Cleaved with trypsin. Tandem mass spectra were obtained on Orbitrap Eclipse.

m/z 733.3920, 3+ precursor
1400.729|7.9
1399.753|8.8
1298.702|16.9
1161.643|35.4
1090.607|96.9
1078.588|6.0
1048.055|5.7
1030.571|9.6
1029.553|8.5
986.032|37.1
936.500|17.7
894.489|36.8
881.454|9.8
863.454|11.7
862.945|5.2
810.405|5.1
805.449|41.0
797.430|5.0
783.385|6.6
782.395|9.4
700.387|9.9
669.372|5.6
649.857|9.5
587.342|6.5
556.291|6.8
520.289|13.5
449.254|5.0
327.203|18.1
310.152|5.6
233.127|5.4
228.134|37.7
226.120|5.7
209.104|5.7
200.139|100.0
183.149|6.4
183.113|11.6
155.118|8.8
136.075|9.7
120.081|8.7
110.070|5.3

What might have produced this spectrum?
NIVFDPITHAPVPQLFSFR (prob. 0.90)

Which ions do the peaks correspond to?
556.291	y4
669.372	y5
797.430	y6
894.489	y7
1090.607	y9
1161.643	y10
1298.702	y11
649.857	y11²⁺
1399.753	y12
700.387	y12²⁺
805.449	y14²⁺
936.500	y16²⁺
986.032	y17²⁺
228.134	b2
327.203	b3
200.139	a2
209.104	int(HA)
226.120	int(PQ)
310.152	int(THA)
449.254	int(PITH)
520.289	int(PITHA)
110.070	imm H
120.081	imm F

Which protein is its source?
Regulator of chromosome condensation (RCC1) repeat-containing protein (TGME49_248640, S8G9Q5), residues 1441 to 1459.

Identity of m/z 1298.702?
The ion observed at m/z 1298.702 is y11. It represents the last 11 residues (HAPVPQLFSFR), charge 1+.

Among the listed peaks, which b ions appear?
b2 and b3.